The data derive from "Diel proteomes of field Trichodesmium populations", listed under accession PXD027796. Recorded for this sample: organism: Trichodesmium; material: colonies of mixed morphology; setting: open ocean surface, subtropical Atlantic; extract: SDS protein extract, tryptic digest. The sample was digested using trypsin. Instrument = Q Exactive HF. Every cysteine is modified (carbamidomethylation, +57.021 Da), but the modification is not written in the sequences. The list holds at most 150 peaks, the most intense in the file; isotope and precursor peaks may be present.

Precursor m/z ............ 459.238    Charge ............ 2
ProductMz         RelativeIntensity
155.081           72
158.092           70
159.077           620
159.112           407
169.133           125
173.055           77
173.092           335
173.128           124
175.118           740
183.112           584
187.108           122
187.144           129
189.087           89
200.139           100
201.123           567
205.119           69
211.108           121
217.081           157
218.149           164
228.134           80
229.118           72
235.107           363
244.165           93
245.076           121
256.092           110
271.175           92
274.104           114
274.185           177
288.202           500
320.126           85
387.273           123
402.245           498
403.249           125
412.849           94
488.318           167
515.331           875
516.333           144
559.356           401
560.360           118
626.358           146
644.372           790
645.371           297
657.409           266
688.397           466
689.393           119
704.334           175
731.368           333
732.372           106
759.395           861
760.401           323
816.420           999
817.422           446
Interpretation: SADELNIR
Chance of being right: 55%
Other candidates: TGDELNIR [35%]
Neutral mass: 916.461 Da
Fragment annotation, taking the likeliest candidate: 158.09 -> y1-NH3; 159.08 -> b2; 175.12 -> y1; 200.14 -> internal LN-CO; 217.08 -> internal DE-CO; 228.13 -> internal LN; 245.08 -> internal DE; 256.09 -> b3-H2O; 271.18 -> y2-NH3; 274.10 -> b3; 288.20 -> y2; 402.25 -> y3; 403.25 -> y3 isotope; 515.33 -> y4; 516.33 -> y4 isotope; 626.36 -> y5-H2O; 644.37 -> y5; 645.37 -> y5 isotope; 759.40 -> y6; 760.40 -> y6 isotope